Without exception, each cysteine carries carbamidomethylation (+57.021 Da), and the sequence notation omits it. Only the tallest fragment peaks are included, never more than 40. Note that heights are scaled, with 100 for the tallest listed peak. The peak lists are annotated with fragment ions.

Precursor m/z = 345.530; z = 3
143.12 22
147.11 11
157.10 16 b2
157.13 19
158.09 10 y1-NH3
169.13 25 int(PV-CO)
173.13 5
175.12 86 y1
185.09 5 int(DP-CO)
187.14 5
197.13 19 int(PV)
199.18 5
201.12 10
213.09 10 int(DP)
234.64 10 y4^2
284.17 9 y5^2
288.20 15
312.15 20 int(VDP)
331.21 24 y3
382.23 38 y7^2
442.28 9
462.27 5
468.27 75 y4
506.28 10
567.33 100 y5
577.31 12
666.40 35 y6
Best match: GVDPVVHGVR - 99%
Monoisotopic mass: 1033.5669 Da
Intensity explained: 79%
Bond coverage: 7 of 9
Precursor neutral mass: 1033.568 Da

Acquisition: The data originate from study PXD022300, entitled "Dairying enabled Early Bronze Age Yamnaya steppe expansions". Conditions of this sample: organism: Homo sapiens; material: dental calculus (ancient). The peptides come from proteins digested with trypsin. The data come from Q Exactive HF.